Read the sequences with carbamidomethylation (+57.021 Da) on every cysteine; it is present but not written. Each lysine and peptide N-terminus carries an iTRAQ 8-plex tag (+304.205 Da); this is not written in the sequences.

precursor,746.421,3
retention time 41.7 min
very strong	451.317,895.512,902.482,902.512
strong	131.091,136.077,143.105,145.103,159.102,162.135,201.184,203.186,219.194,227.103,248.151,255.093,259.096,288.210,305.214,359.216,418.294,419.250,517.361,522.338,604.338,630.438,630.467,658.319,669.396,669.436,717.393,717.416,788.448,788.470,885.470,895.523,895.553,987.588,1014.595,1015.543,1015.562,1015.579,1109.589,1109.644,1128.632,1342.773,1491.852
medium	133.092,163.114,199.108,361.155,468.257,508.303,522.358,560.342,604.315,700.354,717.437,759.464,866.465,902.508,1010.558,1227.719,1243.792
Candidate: NANLANLLVDPEFAK
P(correct): 0.99
Bond coverage: 11 of 14; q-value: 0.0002; Stretches of unproven order: A2-N3, L8-V9, P11-E12
Marked peaks: 451.32: y1 | 522.36: y2 | 669.44: y3 | 895.52: y5 | 1010.56: y6 | 419.25: b1 | 604.34: b3 | 717.42: b4 | 788.45: b5 | 902.51: b6 | 1015.58: b7 | 1227.72: b9 | 1342.77: b10 | 885.47: b6-NH3 | 987.59: a7 | 305.21: tag ion

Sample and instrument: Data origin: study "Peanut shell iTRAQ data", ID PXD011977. The sample was prepared from Arachis hypogaea. The sample: run type: fraction series; material: shell; extract: high-pH reversed-phase peptide fraction; itraq channels: mixed treatment conditions. The protease used was trypsin. Recorded on TripleTOF 5600.